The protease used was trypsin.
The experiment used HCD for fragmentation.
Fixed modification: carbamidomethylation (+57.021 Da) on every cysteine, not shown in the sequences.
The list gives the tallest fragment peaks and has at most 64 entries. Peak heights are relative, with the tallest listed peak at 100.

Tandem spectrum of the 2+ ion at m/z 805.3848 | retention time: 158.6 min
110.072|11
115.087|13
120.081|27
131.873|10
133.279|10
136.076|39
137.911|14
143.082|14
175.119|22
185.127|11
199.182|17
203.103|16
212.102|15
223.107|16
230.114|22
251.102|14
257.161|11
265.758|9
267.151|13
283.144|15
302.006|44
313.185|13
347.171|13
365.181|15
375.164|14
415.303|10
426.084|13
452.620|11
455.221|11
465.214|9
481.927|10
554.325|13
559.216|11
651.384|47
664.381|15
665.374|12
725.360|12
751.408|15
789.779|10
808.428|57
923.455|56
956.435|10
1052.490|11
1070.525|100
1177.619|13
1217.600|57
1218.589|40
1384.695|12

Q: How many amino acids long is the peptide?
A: The peptide has 15 residues.

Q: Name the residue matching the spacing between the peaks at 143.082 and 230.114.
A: gap=87.032; residue=serine (S); residue mass=87.032

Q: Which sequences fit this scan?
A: AASYFFDGSGYAVVR, probability 99%

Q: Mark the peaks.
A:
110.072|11 [n/a]
115.087|13 [a(2)]
120.081|27 [F immonium]
131.873|10 [n/a]
133.279|10 [n/a]
136.076|39 [Y immonium]
137.911|14 [n/a]
143.082|14 [b(2)]
175.119|22 [y(1)]
185.127|11 [n/a]
199.182|17 [n/a]
203.103|16 [n/a]
212.102|15 [b(3)-H2O]
223.107|16 [int SY-CO]
230.114|22 [b(3)]
251.102|14 [int SY]
257.161|11 [y(2)-NH3]
265.758|9 [n/a]
267.151|13 [n/a]
283.144|15 [n/a]
302.006|44 [n/a]
313.185|13 [n/a]
347.171|13 [n/a]
365.181|15 [n/a]
375.164|14 [b(4)-H2O]
415.303|10 [n/a]
426.084|13 [n/a]
452.620|11 [n/a]
455.221|11 [n/a]
465.214|9 [n/a]
481.927|10 [n/a]
554.325|13 [n/a]
559.216|11 [n/a]
651.384|47 [n/a]
664.381|15 [y(6)]
665.374|12 [n/a]
725.360|12 [n/a]
751.408|15 [y(7)]
789.779|10 [n/a]
808.428|57 [y(8)]
923.455|56 [y(9)]
956.435|10 [n/a]
1052.490|11 [n/a]
1070.525|100 [y(10)]
1177.619|13 [n/a]
1217.600|57 [y(11)]
1218.589|40 [n/a]
1384.695|12 [n/a]

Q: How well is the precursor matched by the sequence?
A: The m/z should be 805.3859 in theory, so the error is -1.4 ppm.

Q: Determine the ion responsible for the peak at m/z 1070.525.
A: The signal at m/z 1070.525 is annotated y(10): the last 10 residues (FDGSGYAVVR), charge 1+.

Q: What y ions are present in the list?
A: y1, y6, y7, y8, y9, y10 and y11.

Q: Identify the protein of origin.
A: Laminin subunit alpha-4 (LAMA4, Q16363), residues 1047 to 1061.